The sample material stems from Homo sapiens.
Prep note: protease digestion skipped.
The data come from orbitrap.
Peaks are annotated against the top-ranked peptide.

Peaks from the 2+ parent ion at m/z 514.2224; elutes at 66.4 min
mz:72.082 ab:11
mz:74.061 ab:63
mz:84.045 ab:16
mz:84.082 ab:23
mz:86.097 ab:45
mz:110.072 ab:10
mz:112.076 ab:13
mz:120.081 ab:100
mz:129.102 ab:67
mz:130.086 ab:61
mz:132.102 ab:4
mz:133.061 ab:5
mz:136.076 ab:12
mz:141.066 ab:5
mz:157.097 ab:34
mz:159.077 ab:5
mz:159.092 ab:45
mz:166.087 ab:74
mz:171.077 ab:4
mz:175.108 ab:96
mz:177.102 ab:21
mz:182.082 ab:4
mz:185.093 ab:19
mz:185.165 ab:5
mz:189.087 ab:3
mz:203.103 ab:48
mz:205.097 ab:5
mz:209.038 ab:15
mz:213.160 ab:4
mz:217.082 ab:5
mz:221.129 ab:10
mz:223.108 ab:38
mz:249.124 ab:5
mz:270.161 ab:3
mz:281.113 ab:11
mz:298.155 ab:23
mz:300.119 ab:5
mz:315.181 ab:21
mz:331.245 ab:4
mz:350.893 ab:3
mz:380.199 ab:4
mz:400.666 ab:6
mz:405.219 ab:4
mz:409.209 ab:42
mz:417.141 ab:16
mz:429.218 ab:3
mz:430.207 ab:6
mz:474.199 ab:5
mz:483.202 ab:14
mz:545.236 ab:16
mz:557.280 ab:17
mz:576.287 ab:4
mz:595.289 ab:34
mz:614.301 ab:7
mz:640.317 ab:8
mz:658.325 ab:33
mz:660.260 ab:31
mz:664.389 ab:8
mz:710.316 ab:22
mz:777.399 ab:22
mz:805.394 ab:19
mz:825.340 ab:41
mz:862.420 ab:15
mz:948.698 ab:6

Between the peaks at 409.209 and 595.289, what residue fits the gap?
gap=186.080; residue=tryptophan (W); residue mass=186.079

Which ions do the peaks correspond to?
Imm-F	120.081
a2	175.108
y1	166.087
a1	74.061
b2	203.103
Imm-W	159.092
y3	409.209
y6	825.340
y4	595.289
Imm-K-NH3	84.082
y5	710.316
internal-WK	315.181
b2-H2O	185.093
internal-DDW	417.141
internal-DDWK	545.236
y2	281.113
internal-DWK	430.207
internal-TD	217.082
b3-H2O	300.119
internal-TD-CO	189.087

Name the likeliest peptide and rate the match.
TTDDWKDF (prob. 99%)
Looks chimeric with: SRNAQTFGF (2+, m/z 514.25): y2 223.108, b4 429.218, b5 557.280, b6 658.325, b7 805.394, b8 862.420